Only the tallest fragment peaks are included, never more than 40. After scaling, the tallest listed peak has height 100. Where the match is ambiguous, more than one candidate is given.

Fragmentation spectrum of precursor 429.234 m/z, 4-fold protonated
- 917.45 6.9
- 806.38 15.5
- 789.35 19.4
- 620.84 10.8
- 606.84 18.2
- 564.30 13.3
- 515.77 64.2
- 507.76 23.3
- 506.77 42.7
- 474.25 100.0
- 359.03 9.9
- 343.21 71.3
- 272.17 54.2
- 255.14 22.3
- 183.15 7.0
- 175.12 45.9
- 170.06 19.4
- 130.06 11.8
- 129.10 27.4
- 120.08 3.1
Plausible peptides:
1. ERC(cam)ETLKLPLMAPR 99%
Mods: carbamidomethylation on C3
Chemical formula: C73H128N22O21S2
Matched intensity: 77%
From protein: 3,4-dihydroxy-2-butanone 4-phosphate synthase (ribAB-I, Q88QH7)
Protein's organism: Pseudomonas putida
Precursor neutral mass: 1712.907 Da
Annotation:
mz,ion
474.25,y4
343.21,y3
515.77,b8^2+
272.17,y2
175.12,y1
506.77,b8-H2O^2+
255.14,y2-NH3
789.35,b6
564.30,b9^2+
620.84,b10^2+
917.45,b7

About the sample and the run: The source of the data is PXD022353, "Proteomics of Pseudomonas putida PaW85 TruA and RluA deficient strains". Species: Pseudomonas putida KT2440. Experimental condition: strain: PaW85 (KT2440 isogenic); material: whole cells; genotype: rluA deletion; medium: M9 glucose + casamino acids; time: mid-log phase. Proteolytic enzyme: trypsin. The experiment used LTQ Orbitrap XL as its mass spectrometer.